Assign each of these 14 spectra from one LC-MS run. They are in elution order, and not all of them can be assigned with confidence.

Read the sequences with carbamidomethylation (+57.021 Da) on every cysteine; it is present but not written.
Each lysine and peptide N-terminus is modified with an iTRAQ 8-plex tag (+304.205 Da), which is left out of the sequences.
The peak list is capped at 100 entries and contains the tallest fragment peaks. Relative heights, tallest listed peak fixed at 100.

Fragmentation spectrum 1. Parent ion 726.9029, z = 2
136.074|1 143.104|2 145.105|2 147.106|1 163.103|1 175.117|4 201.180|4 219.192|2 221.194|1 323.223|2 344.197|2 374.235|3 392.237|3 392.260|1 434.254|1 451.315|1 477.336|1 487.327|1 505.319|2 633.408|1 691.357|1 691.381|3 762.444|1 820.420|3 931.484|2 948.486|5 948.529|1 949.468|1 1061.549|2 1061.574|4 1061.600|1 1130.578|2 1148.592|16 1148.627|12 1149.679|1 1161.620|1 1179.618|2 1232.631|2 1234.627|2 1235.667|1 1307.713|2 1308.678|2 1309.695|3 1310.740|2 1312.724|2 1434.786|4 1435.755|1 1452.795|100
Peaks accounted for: 175.117 = y(1) +R; 691.381 = y(7); 820.420 = y(8) +E; 948.486 = y(9) +Q; 1061.549 = y(10) +I; 392.237 = b(1) +S; 505.319 = b(2) +I; 762.444 = b(4) +QE; 1179.618 = b(9); 344.197 = y(3)-17; 487.327 = b(2)-18; 1161.620 = b(9)-18; 477.336 = a(2); 1452.795 = precursor
Possible sequences:
1. SIQESTAASVR 0.90

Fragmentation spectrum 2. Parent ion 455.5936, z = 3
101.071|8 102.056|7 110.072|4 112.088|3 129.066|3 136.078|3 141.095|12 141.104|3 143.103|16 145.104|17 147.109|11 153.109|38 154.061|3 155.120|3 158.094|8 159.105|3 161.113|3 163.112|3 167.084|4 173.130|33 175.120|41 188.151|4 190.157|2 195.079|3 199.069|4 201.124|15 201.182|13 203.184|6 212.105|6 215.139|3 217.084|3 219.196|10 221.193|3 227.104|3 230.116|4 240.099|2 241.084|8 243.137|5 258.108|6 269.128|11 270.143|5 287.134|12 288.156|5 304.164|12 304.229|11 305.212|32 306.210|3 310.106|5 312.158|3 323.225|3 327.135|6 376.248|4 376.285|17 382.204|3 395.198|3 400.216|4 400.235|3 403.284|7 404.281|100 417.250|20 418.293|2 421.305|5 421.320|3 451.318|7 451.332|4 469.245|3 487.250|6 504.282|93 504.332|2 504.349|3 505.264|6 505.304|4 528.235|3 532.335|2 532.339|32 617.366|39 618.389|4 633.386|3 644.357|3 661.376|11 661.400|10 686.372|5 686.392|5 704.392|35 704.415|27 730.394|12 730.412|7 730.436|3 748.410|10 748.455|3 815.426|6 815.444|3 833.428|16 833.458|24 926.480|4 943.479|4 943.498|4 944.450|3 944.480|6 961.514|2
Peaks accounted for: 175.120 = y(1) +R; 304.164 = y(2) +E; 417.250 = y(3) +L; 504.282 = y(4) +S; 617.366 = y(5) +L; 704.392 = y(6) +S; 833.428 = y(7) +E; 961.514 = y(8) +Q; 404.281 = b(1) +V; 532.339 = b(2) +Q; 661.376 = b(3) +E; 748.410 = b(4) +S; 158.094 = y(1)-17; 287.134 = y(2)-17; 400.216 = y(3)-17; 487.250 = y(4)-17; 686.392 = y(6)-18; 815.426 = y(7)-18; 943.479 = y(8)-18; 944.480 = y(8)-17; 644.357 = b(3)-17; 730.412 = b(4)-18; 376.285 = a(1); 504.349 = a(2); 633.386 = a(3); 173.130 = internal SL-28; 201.124 = internal SL; 215.139 = internal LE-28; 217.084 = internal ES; 230.116 = internal QE-28; 240.099 = internal QE-18; 243.137 = internal LE; 258.108 = internal QE; 270.143 = internal SLS-18; 288.156 = internal SLS; 101.071 = Imm-Q; 102.056 = Imm-E; 112.088 = Imm-R-17; 305.212 = tag ion
Possible sequences:
1. VQESLSLER 0.99

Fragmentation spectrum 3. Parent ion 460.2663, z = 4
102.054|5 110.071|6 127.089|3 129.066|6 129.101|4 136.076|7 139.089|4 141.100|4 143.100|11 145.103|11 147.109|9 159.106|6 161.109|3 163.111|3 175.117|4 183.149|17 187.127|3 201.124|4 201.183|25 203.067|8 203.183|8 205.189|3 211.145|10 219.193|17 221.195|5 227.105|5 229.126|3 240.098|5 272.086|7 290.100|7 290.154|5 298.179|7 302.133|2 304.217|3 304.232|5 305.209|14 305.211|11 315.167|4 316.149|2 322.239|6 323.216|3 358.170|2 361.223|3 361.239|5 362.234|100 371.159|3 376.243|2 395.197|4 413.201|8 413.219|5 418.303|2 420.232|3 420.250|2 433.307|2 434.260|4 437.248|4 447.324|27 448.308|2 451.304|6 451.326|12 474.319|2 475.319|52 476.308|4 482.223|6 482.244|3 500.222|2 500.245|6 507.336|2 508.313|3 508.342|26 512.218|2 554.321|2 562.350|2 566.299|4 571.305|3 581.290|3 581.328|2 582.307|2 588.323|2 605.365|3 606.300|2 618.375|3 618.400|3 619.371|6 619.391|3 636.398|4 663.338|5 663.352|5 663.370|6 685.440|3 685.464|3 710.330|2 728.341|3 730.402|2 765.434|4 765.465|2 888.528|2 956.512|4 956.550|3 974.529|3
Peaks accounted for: 451.326 = y(1) +K; 508.342 = y(2) +G; 636.398 = y(3) +Q; 765.434 = y(4) +E; 362.234 = b(1) +G; 475.319 = b(2) +I; 685.464 = b(4) +PL; 974.529 = b(7) +SDS; 433.307 = y(1)-18; 619.371 = y(3)-17; 730.402 = y(11)-17^2; 956.550 = b(7)-18; 447.324 = a(2); 272.086 = internal SDS-18; 290.100 = internal SDS; 298.179 = internal PLS; 302.133 = internal DSV; 316.149 = internal LSD; 413.201 = internal PLSD; 102.054 = Imm-E; 305.211 = tag ion
Possible sequences:
1. GIPLSDSVEQGK 0.99

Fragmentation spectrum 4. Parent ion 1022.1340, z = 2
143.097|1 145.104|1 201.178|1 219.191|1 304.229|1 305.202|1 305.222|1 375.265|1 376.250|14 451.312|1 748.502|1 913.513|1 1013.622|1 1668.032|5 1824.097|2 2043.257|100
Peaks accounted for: 451.312 = y(1) +K; 1668.032 = y(14); 376.250 = b(1) +A; 1013.622 = precursor-17^2; 2043.257 = precursor
Possible sequences:
1. APGASAAVRPLPSLK 0.60

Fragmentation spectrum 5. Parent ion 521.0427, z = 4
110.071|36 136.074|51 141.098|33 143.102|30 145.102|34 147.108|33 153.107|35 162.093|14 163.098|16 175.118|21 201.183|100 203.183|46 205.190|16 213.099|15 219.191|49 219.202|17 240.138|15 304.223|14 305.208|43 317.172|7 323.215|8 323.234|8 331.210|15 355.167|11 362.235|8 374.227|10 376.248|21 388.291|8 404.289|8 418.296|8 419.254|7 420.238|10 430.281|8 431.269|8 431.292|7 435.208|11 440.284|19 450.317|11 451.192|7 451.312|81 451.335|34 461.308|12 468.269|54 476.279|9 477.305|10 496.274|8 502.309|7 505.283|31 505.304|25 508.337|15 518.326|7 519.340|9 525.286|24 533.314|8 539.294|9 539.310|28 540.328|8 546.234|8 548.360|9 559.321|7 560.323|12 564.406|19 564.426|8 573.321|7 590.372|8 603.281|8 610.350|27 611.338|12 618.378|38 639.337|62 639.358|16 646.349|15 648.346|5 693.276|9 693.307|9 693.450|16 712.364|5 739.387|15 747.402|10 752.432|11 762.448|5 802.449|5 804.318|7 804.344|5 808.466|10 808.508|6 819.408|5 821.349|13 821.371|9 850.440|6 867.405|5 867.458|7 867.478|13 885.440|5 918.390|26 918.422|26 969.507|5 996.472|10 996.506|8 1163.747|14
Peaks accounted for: 175.118 = y(1) +R; 435.208 = y(3) +ME; 693.276 = y(5) +EE; 821.349 = y(6) +Q; 918.390 = y(7) +P; 376.248 = b(1) +A; 505.283 = b(2) +E; 618.378 = b(3) +L; 1163.747 = b(5) +LK; 546.234 = y(4)-18; 804.318 = y(6)-17; 451.192 = y(7)-17^2; 477.305 = a(2); 590.372 = a(3)
Possible sequences:
1. AELLKPQEEMER 0.90
Likely co-fragmented peptide: YAAEATSEVVGR, 3+, precursor 519.61. Ions: 331.210 = y(3); 539.310 = b(2); 559.321 = y(5); 610.350 = b(3); 646.349 = y(6); 739.387 = b(4); 747.402 = y(7)

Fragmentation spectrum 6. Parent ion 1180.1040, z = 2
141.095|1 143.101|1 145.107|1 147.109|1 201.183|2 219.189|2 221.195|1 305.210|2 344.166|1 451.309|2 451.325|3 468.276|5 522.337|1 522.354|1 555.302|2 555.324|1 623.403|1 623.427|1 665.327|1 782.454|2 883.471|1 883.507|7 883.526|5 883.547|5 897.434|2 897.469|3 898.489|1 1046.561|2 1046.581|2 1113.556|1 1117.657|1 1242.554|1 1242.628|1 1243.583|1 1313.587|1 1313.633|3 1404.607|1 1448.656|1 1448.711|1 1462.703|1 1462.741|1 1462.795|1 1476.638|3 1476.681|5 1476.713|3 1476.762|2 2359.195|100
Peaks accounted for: 451.325 = y(1) +K; 522.354 = y(2) +A; 623.403 = y(3) +T; 883.526 = y(5) +PY; 1046.581 = y(6) +Y; 1462.741 = y(10); 468.276 = b(1) +Y; 555.302 = b(2) +S; 897.469 = b(6); 1113.556 = b(8) +SE; 1313.633 = b(10) +EA; 1476.681 = b(11) +Y; 2359.195 = precursor
Possible sequences:
1. YSGGLDSEEAYPYTAK 0.99

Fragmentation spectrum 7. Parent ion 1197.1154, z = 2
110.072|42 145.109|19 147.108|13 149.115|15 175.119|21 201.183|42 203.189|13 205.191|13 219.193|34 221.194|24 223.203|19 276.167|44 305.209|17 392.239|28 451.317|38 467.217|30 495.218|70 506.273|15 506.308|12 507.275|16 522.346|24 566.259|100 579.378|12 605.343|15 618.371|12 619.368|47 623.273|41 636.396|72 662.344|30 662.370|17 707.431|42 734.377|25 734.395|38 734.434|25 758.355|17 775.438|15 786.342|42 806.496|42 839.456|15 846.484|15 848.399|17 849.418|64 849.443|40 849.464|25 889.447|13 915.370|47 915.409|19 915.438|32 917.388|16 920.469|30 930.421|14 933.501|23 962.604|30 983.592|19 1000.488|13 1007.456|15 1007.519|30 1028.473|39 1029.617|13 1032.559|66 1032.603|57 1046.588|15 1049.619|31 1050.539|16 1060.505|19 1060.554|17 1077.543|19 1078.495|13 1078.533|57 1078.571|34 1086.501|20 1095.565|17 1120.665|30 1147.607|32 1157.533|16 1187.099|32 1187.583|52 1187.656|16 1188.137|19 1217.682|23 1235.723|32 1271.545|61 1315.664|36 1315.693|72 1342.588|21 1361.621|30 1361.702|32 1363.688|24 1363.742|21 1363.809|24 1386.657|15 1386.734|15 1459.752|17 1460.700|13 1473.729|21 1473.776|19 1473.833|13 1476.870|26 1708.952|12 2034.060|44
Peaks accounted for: 175.119 = y(1) +R; 276.167 = y(2) +T; 662.344 = y(6); 775.438 = y(7) +I; 846.484 = y(8) +A; 933.501 = y(9) +S; 1032.559 = y(10) +V; 1147.607 = y(11) +D; 1315.693 = y(13) +PA; 1386.734 = y(14) +A; 1473.776 = y(15) +S; 392.239 = b(1) +S; 619.368 = b(3) +NL; 734.395 = b(4) +D; 849.418 = b(5) +D; 920.469 = b(6) +A; 1078.533 = b(8) +SA; 1460.700 = b(12); 1060.505 = b(8)-18; 1050.539 = a(8)
Possible sequences:
1. SNLDDASAPADVSAIGSLETR 0.99

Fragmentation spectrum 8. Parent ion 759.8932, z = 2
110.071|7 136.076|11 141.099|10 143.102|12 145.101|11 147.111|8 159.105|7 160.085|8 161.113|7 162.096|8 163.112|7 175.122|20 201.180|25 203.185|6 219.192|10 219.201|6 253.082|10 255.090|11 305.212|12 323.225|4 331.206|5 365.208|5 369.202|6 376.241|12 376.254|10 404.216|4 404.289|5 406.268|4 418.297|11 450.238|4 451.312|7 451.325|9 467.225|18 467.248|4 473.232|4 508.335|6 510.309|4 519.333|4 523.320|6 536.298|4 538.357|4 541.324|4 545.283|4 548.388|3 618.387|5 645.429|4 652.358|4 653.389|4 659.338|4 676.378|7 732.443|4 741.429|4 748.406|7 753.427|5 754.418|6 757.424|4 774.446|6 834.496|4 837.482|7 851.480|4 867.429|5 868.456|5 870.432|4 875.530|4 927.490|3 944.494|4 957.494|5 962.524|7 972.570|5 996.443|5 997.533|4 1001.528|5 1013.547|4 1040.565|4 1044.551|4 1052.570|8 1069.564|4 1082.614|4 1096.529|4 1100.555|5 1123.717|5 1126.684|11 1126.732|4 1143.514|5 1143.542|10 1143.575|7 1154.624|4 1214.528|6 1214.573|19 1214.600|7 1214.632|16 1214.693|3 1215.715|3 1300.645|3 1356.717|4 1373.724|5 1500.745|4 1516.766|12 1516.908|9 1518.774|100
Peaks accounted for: 175.122 = y(1) +R; 467.225 = y(3) +YE; 867.429 = y(7); 1143.542 = y(9) +FE; 376.254 = b(1) +A; 523.320 = b(2) +F; 652.358 = b(3) +E; 753.427 = b(4) +T; 1052.570 = b(7) +IAD; 136.076 = Imm-Y
Possible sequences:
1. AFETIADYER 0.90

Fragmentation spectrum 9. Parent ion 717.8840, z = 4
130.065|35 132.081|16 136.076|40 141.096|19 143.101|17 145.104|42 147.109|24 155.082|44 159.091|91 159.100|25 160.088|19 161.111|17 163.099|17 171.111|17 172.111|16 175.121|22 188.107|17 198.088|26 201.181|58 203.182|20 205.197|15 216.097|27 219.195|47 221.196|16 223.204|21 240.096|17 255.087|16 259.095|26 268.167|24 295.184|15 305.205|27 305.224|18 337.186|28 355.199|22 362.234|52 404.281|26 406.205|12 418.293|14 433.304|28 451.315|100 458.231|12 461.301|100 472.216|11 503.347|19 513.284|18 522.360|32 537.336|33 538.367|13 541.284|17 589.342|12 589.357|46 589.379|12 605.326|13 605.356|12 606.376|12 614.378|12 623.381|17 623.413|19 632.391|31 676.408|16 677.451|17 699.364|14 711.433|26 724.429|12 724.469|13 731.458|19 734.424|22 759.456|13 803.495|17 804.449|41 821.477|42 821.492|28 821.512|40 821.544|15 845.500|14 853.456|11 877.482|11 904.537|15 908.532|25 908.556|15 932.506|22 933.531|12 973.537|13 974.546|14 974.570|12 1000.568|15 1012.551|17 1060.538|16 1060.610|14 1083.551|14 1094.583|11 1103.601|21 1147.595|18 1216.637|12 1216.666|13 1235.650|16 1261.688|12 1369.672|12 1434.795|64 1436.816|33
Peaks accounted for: 451.315 = y(1) +K; 522.360 = y(2) +A; 623.413 = y(3) +T; 821.512 = y(5) +PT; 908.532 = y(6) +S; 362.234 = b(1) +G; 461.301 = b(2) +V; 589.357 = b(3) +Q; 804.449 = b(5) +QS; 932.506 = b(6) +Q; 1147.595 = b(8) +QS; 606.376 = y(3)-17; 803.495 = y(5)-18; 1216.637 = b(9)-18; 433.304 = a(2); 268.167 = internal PGL; 355.199 = internal SPGL; 472.216 = internal QQSQ; 159.091 = Imm-W
Possible sequences:
1. GVQQSQQSSPGLSWWSPTTAK 0.99

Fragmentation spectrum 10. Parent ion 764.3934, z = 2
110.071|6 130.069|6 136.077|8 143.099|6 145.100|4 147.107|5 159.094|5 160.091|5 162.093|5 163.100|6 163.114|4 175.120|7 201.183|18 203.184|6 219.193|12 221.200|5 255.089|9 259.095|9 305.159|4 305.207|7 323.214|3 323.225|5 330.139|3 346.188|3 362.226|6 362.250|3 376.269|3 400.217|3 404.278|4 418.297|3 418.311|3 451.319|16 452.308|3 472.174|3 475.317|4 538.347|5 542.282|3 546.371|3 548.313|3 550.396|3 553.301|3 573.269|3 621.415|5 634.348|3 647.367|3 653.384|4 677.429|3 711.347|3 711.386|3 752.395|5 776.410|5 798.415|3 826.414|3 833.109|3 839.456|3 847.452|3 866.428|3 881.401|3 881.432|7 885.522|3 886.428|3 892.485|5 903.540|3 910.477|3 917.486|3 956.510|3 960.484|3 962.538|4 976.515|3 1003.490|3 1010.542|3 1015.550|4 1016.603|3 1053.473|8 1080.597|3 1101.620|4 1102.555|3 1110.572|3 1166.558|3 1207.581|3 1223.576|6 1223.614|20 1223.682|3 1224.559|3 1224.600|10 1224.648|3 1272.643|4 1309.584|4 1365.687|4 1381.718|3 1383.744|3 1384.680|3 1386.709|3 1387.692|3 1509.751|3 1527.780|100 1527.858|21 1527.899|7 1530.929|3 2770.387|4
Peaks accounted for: 175.120 = y(1) +R; 881.432 = y(7); 1053.473 = y(9) +GD; 1166.558 = y(10) +L; 475.317 = b(2) +GL; 647.367 = b(4) +GD; 776.410 = b(5) +E; 847.452 = b(6) +A; 305.159 = y(2)-17; 1527.780 = precursor
Possible sequences:
1. GLGDEAEMVFR 0.90

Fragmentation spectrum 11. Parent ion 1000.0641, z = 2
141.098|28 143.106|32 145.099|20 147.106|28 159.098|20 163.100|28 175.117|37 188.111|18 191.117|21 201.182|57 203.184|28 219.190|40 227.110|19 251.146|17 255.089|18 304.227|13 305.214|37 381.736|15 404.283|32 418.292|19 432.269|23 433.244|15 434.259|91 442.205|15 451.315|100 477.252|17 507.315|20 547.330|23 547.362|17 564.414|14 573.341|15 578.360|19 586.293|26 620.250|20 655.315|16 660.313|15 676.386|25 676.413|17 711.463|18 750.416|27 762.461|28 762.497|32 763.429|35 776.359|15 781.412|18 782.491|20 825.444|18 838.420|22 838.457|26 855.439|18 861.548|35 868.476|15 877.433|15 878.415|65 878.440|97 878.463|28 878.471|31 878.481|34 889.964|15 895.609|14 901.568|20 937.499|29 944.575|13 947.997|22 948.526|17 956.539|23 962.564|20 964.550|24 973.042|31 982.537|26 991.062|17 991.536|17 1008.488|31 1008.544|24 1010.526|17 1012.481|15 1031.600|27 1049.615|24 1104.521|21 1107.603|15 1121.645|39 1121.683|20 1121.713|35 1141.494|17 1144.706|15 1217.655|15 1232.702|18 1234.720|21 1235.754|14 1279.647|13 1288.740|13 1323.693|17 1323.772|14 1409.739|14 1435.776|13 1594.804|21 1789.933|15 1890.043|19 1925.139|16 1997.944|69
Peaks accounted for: 451.315 = y(1) +K; 711.463 = y(3) +FL; 895.609 = y(5) +LA; 1121.683 = y(7) +PE; 1323.772 = y(9) +SD; 434.259 = b(1) +E; 547.330 = b(2) +L; 676.386 = b(3) +E; 763.429 = b(4) +S; 878.440 = b(5) +D; 1104.521 = b(7) +PE; 1435.776 = y(10)-17; 991.062 = precursor-18^2; 991.536 = precursor-17^2; 305.214 = tag ion
Possible sequences:
1. ELESDPELAFLK 0.99

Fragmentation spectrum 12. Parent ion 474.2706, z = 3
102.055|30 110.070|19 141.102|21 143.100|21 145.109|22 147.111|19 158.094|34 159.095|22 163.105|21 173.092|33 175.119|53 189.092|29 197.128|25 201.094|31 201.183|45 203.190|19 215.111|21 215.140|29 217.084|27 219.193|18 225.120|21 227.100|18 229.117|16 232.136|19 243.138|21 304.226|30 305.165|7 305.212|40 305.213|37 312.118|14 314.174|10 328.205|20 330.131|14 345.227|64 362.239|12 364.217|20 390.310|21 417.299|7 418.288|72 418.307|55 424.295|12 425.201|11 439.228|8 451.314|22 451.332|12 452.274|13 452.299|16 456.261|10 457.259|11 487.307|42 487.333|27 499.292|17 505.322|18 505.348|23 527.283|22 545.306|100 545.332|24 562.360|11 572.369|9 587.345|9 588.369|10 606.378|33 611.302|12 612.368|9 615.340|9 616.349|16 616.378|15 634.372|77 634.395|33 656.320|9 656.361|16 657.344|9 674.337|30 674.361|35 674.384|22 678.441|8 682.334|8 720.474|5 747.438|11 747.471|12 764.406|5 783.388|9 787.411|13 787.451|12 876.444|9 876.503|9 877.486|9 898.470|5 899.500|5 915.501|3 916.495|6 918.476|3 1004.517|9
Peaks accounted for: 175.119 = y(1) +R; 232.136 = y(2) +G; 345.227 = y(3) +L; 545.306 = y(5) +AE; 674.337 = y(6) +E; 418.288 = b(1) +I; 505.322 = b(2) +S; 634.372 = b(3) +E; 876.503 = b(5) +LE; 158.094 = y(1)-17; 215.111 = y(2)-17; 456.261 = y(4)-18; 898.470 = y(8)-18; 616.349 = b(3)-18; 606.378 = a(3); 312.118 = internal EAE-18; 314.174 = internal LEA; 330.131 = internal EAE; 102.055 = Imm-E; 305.213 = tag ion
Possible sequences:
1. ISELEAELGR 0.99

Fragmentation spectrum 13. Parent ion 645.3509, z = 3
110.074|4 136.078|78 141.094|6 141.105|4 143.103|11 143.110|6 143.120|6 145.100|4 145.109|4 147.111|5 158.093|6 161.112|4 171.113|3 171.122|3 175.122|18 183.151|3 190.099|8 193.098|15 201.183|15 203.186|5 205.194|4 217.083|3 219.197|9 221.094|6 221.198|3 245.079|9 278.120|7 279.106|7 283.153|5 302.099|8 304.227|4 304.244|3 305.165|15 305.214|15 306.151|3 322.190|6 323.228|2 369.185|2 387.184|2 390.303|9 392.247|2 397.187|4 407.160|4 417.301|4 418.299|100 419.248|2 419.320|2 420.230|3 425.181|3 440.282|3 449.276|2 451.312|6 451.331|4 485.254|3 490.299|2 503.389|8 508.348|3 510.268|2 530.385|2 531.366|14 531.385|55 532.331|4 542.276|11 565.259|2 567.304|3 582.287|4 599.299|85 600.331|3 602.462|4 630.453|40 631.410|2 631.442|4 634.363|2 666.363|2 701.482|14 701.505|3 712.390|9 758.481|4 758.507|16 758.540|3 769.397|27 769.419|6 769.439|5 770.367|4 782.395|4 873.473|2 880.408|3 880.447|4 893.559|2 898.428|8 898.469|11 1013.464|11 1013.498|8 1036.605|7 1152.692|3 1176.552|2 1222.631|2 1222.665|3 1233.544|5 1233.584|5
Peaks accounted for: 175.122 = y(1) +R; 322.190 = y(2) +F; 485.254 = y(3) +Y; 542.276 = y(4) +G; 599.299 = y(5) +G; 712.390 = y(6) +I; 769.397 = y(7) +G; 898.428 = y(8) +E; 1013.464 = y(9) +D; 1176.552 = y(10) +Y; 1233.544 = y(11) +G; 418.299 = b(1) +L; 531.385 = b(2) +I; 630.453 = b(3) +V; 701.482 = b(4) +A; 758.507 = b(5) +G; 1036.605 = b(7) +YD; 1222.665 = b(9) +EG; 158.093 = y(1)-17; 305.165 = y(2)-17; 880.447 = y(8)-18; 390.303 = a(1); 503.389 = a(2); 602.462 = a(3); 143.120 = internal VA-28; 171.113 = internal VA; 193.098 = internal GY-28; 217.083 = internal DE-28; 221.094 = internal GY; 245.079 = internal DE; 302.099 = internal DEG; 407.160 = internal AGYD; 136.078 = Imm-Y; 305.214 = tag ion
Possible sequences:
1. LIVAGYDEGIGGYFR 0.99

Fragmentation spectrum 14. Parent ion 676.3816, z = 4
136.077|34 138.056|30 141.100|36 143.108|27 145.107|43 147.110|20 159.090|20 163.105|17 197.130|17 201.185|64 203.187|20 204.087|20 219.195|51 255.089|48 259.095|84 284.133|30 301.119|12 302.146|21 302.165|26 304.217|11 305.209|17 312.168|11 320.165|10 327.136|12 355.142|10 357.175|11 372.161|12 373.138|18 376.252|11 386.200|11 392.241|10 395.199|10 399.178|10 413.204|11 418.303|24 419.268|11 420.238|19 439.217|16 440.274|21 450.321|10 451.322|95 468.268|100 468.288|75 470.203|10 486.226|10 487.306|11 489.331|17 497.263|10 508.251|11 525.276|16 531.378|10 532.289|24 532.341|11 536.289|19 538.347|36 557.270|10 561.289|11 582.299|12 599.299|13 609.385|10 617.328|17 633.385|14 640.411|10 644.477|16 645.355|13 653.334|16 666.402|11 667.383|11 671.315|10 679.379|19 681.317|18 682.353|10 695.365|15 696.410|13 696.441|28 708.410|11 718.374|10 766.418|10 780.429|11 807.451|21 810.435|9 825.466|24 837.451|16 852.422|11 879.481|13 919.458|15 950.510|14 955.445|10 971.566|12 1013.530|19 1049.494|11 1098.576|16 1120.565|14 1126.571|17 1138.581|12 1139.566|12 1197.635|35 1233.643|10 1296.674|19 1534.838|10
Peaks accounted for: 451.322 = y(1) +K; 538.347 = y(2) +S; 696.410 = y(4) +GT; 825.466 = y(5) +E; 468.268 = b(1) +Y; 679.379 = b(3) +PN; 780.429 = b(4) +T; 837.451 = b(5) +G; 1138.581 = b(8) +TEA; 807.451 = y(5)-18; 1120.565 = b(8)-18; 1233.643 = b(9)-18; 440.274 = a(1); 136.077 = Imm-Y
Possible sequences:
1. YPNTGTEALLMGILVEGTSK 0.90

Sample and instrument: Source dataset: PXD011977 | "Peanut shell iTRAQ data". Material from Arachis hypogaea was analysed. Experimental condition: run type: fraction series; material: shell; extract: high-pH reversed-phase peptide fraction; itraq channels: mixed treatment conditions. Cleaved with trypsin. Analysis was carried out on TripleTOF 5600.